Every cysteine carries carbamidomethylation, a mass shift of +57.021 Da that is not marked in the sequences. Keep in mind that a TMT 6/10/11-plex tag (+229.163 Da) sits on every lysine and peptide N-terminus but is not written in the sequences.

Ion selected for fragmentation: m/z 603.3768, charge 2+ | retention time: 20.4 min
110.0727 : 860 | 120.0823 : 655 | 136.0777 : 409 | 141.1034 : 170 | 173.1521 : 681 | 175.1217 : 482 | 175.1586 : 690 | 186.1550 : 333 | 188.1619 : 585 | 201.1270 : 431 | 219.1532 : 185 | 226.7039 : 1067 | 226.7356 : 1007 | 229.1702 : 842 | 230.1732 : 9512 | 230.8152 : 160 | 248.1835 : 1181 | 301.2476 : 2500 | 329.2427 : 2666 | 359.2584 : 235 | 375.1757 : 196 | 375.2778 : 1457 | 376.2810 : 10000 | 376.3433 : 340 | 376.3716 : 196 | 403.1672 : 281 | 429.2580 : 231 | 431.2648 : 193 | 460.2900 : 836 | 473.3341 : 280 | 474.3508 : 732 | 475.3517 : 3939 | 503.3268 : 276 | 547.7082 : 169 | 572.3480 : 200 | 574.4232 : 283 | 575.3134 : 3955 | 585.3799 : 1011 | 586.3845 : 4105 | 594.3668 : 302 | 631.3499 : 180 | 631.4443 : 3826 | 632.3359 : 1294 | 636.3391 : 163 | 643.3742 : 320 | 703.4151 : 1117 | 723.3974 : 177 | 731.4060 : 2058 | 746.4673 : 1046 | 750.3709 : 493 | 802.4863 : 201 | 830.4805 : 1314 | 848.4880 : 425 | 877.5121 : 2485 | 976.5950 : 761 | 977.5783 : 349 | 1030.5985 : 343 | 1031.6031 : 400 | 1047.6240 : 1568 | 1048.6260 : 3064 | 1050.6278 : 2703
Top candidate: VMDGVVK
Probability: 99%
Molecular formula: C48[13C]8H98N10[15N]2O14S
Matched intensity: 61%
Cleavages seen: 6 of 6
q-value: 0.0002
Neutral mass: 1204.739 Da
Order not fixed by the main ion series: none
Fragment matches:
230.1732 → intact tag
301.2476 → a1+
329.2427 → b1+
359.2584 → y1-NH3+
376.2810 → y1+
403.1672 → internal MDGV
460.2900 → b2+
475.3517 → y2+
574.4232 → y3+
575.3134 → b3+
594.3668 → parent-H2O++
631.4443 → y4+
632.3359 → b4+
703.4151 → a5+
731.4060 → b5+
746.4673 → y5+
802.4863 → a6+
830.4805 → b6+
877.5121 → y6+

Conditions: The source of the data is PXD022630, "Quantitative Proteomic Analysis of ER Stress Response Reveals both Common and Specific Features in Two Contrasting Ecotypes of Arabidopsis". The sample analysed here came from Arabidopsis thaliana. Recorded for this sample: material: whole seedlings. Digestion of the proteins employed trypsin. Peptides were fragmented with HCD and the spectra were recorded on Q Exactive.